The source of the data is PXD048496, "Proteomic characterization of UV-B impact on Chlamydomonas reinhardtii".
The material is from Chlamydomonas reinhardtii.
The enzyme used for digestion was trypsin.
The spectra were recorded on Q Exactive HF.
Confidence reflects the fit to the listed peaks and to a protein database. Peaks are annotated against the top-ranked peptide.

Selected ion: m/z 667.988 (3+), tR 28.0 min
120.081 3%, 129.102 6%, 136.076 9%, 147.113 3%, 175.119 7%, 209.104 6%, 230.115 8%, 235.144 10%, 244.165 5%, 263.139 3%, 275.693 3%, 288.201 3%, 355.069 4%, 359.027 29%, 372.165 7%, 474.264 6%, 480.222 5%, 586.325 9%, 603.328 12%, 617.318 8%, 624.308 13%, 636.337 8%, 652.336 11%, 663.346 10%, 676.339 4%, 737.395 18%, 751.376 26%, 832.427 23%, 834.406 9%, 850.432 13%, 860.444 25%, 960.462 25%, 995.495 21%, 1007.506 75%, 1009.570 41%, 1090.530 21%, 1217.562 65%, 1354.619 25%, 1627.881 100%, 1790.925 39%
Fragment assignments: 175.119 (y1) | 288.201 (y2) | 617.318 (y5) | 960.462 (y8) | 1217.562 (y11) | 1354.619 (y12) | 263.139 (b2) | 235.144 (a2) | 136.076 (Y immonium)
Peptide call: YVASVQHGAEDEVAEELR, probability 90%
Chemical formula: C85H132N24O32
Calculated mass: 2000.9439 Da
Explained intensity: 22%
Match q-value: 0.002
Protein match: K Homology domain-containing protein (CHLRE_02g110500v5, A0A2K3E2Z8)
Precursor neutral mass: 2000.942 Da
Residues the ladder does not order: Y1-V2, A3-Q6, G8-E10, D11-V13, A14-E16